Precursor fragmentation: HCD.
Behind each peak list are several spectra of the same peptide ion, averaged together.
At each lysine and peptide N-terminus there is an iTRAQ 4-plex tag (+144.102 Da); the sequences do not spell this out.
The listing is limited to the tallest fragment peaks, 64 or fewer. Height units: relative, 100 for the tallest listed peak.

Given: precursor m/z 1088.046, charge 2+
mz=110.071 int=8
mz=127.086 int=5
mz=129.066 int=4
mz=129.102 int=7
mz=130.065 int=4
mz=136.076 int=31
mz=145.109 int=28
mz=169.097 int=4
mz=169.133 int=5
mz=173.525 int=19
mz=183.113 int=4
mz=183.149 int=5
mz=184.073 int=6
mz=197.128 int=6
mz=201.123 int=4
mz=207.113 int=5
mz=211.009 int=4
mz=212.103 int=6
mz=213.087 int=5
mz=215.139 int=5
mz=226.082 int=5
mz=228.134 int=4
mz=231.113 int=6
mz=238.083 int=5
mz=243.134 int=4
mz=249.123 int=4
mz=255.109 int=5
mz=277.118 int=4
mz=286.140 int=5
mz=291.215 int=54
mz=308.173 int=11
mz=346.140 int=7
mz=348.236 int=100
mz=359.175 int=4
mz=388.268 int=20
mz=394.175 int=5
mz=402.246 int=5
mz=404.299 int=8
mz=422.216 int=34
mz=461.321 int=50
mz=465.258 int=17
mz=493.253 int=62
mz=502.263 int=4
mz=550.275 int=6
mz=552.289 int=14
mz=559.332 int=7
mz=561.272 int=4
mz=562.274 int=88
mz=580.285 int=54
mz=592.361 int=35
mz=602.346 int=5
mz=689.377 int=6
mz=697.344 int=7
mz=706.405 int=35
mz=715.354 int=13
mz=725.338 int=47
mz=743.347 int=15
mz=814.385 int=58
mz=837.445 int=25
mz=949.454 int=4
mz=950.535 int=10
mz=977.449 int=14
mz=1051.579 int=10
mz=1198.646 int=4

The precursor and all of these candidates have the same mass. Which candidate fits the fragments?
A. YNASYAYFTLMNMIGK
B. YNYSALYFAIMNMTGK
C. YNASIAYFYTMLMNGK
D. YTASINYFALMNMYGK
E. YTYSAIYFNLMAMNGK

Candidate A: YNASYAYFTLMNMIGK.

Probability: 0.99
Fragment annotation:
m/z 136.08: Y immonium
m/z 145.11: tag ion
m/z 197.13: internal TL-H2O
m/z 215.14: internal TL
m/z 231.11: internal FT-H2O
m/z 249.12: internal FT
m/z 291.22: y1
m/z 308.17: b1
m/z 348.24: y2
m/z 359.18: internal LMN
m/z 422.22: b2
m/z 461.32: y3
m/z 465.26: a3
m/z 493.25: b3
m/z 552.29: a4
m/z 562.27: b4-H2O
m/z 580.29: b4
m/z 592.36: y4
m/z 689.38: y5-NH3
m/z 706.41: y5
m/z 715.35: a5
m/z 725.34: b5-H2O
m/z 743.35: b5
m/z 814.39: b6
m/z 837.45: y6
m/z 949.45: a7
m/z 950.54: y7
m/z 977.45: b7
m/z 1051.58: y8
m/z 1198.65: y9